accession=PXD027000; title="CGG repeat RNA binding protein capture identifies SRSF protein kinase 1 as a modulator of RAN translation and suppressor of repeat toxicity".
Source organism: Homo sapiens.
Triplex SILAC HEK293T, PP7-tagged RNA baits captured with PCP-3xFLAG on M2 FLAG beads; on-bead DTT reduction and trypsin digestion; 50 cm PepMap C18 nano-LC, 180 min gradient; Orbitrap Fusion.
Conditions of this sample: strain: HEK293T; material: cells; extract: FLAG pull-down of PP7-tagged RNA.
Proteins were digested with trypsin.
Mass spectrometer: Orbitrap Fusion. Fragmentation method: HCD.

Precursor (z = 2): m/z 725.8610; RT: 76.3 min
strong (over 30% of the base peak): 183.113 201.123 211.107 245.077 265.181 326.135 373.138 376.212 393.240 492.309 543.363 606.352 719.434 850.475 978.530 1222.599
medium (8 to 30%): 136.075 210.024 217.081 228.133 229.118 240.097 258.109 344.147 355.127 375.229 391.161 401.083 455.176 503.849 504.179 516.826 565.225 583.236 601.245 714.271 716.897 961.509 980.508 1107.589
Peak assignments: 265.181 = y2 +NK[Label:2H(4)]; 393.240 = y3 +Q; 492.309 = y4 +V; 606.352 = y5 +N; 719.434 = y6 +L; 850.475 = y7 +M; 978.530 = y8 +Q; 1107.589 = y9 +E; 1222.599 = y10 +D; 229.118 = b2 +EV; 344.147 = b3 +D; 601.245 = b5 +EQ; 375.229 = y3-H2O; 376.212 = y3-NH3; 961.509 = y8-NH3; 211.107 = b2-H2O; 326.135 = b3-H2O; 455.176 = b4-H2O; 583.236 = b5-H2O; 714.271 = b6-H2O; 201.123 = a2; 217.081 = internal-DE-CO; 228.133 = internal-LN; 240.097 = internal-EQ-H2O; 245.077 = internal-DE; 258.109 = internal-EQ; 355.127 = internal-DEQ-H2O; 373.138 = internal-DEQ; 504.179 = internal-DEQM
Match: EVDEQMLNVQNK[Label:2H(4)]
Chance of being right: 99%
Close rivals: none
Calculated mass: 1449.7072 Da | Precursor mass error: +0.2 ppm | Backbone bonds with an ion: 9 of 11 | Observed mass: 1449.707 Da | Stretches of unproven order: E1-V2, N11-K12